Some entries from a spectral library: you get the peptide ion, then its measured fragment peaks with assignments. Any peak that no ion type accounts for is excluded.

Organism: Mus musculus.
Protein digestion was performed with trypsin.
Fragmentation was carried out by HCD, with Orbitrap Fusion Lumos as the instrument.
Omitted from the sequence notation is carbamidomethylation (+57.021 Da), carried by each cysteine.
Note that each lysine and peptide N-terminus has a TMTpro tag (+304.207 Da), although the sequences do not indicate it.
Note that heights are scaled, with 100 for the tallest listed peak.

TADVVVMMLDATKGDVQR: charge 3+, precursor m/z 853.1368
'175.119': 48 [y1]
'305.215': 95 [tag ion]
'402.246': 80 [y3]
'406.262': 34 [b1]
'589.846': 45 [y8(2+)]
'590.347': 59 [y8(2+) M+1]
'592.325': 85 [b3]
'691.393': 83 [b4]
'790.462': 100 [b5]
'889.530': 52 [b6]
'1020.561': 31 [b7]
'1021.566': 35 [b7 M+1]
'1178.675': 43 [y8]
'1293.707': 38 [y9]
'1668.882': 26 [y12]
'1669.877': 37 [y12 M+1]
Estimated confidence: near certain

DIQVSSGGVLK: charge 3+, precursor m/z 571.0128
'101.071': 5 [immonium Q]
'289.114': 6 [int SSGG]
'305.215': 16 [tag ion]
'420.241': 22 [b1]
'451.320': 100 [y1]
'533.326': 30 [b2]
'564.405': 90 [y2]
'661.385': 77 [b3]
'663.475': 7 [y3]
'720.494': 8 [y4]
'732.457': 5 [a4]
'760.453': 35 [b4]
'777.516': 10 [y5]
'829.473': 4 [b5-18]
'847.485': 10 [b5]
'864.548': 7 [y6]
'916.512': 4 [b6-18]
'951.586': 4 [y7]
'1048.561': 20 [b8]
'1147.633': 4 [b9]
Estimated confidence: near certain

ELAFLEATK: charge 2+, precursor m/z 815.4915
'120.081': 19 [immonium F]
'305.215': 48 [tag ion]
'406.264': 17 [a1]
'434.258': 78 [b1]
'451.320': 100 [y1]
'547.341': 51 [b2]
'552.368': 43 [y2]
'618.379': 80 [b3]
'623.405': 65 [y3]
'737.456': 17 [a4]
'752.450': 48 [y4]
'765.448': 78 [b4]
'865.534': 35 [y5]
'878.533': 41 [b5]
'1007.576': 67 [b6]
'1012.599': 30 [y6]
'1078.614': 36 [b7]
'1083.648': 18 [y7]
'1179.665': 13 [b8]
'1196.728': 12 [y8]
Estimated confidence: near certain

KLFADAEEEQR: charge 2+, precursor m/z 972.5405
'175.119': 20 [y1]
'303.178': 41 [y2]
'305.214': 9 [tag ion]
'432.221': 14 [y3]
'561.265': 22 [y4]
'709.524': 7 [a1]
'737.519': 22 [b1]
'761.343': 100 [y6]
'821.451': 9 [b9(2+)]
'850.598': 8 [b2]
'876.373': 13 [y7]
'947.406': 9 [y8]
'964.020': 8 [parent-17(2+)]
'997.675': 12 [b3]
'1094.477': 13 [y9]
'1183.738': 24 [b5]
'1207.560': 18 [y10]
Estimated confidence: near certain